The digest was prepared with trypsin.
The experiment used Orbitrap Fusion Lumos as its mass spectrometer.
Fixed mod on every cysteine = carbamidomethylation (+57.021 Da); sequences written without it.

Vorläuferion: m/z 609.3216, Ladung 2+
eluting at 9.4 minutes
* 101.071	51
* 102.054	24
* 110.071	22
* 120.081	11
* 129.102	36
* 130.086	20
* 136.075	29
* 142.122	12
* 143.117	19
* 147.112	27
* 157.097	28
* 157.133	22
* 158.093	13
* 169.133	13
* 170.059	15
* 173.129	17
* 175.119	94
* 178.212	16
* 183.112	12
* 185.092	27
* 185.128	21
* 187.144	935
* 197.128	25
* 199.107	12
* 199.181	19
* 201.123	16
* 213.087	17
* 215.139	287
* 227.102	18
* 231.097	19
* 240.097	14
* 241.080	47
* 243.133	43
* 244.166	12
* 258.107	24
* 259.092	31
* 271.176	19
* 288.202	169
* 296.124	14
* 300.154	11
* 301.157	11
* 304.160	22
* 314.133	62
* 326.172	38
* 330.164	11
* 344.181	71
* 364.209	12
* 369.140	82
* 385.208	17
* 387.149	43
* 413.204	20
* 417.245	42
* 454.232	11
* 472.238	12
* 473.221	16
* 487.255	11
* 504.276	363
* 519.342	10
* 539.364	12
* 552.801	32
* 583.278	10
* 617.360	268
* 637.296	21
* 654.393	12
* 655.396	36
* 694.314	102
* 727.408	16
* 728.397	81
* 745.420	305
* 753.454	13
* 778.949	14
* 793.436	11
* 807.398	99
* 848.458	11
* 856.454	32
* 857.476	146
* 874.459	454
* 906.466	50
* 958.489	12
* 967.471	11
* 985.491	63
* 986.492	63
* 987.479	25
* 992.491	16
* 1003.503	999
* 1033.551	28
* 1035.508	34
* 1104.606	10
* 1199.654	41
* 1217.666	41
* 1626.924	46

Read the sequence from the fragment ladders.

Precursor m/z 609.3216, charge 2+, neutral mass 1216.629 Da.

y series, C-terminal residue first, counted from water plus a proton (19.018):
y1 175.119: +156.101 = R
y2 288.202: +113.083 = L/I
y3 417.245: +129.043 = E
y4 504.276: +87.031 = S
y5 617.360: +113.084 = L/I
y6 745.420: +128.060 = Q
y7 874.459: +129.039 = E
y8 1003.503: +129.044 = E
Subtract the last y ion from the whole peptide (MH+): 214.13 = a gap consistent with L/I + T

Start at 1.007 (a proton) and follow the b series from the N-terminus:
b2 215.139: +214.132 = a gap consistent with L/I + T
b3 344.181: +129.042 = E
b4 473.221: +129.040 = E

Putting the steps together: (214.132 Da)EEQLSELR. This is not a full sequence. Any L could be I.

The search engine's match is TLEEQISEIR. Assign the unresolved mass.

TL accounts for the 214.132 gap (calc. 214.132).
The peptide's calculated mass is 1216.630 Da.

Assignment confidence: 99%
Peak identities: 175.119 = y1, 288.202 = y2, 417.245 = y3, 504.276 = y4, 617.360 = y5, 745.420 = y6, 874.459 = y7, 1003.503 = y8, 215.139 = b2, 344.181 = b3, 473.221 = b4, 158.093 = y1-17, 271.176 = y2-17, 487.255 = y4-17, 727.408 = y6-18, 728.397 = y6-17, 364.209 = y6-18^2+, 856.454 = y7-18, 985.491 = y8-18, 197.128 = b2-18, 326.172 = b3-18, 187.144 = a2, 173.129 = int IS-28, 183.112 = int IS-18, 201.123 = int IS, 231.097 = int EE-28, 240.097 = int EQ-18, 241.080 = int EE-18, 243.133 = int LE, 258.107 = int EQ, 259.092 = int EE, 330.164 = int ISE, 369.140 = int EEQ-18, 387.149 = int EEQ, 101.071 = immonium Q, 102.054 = immonium E, 986.492 = y8-18 isotope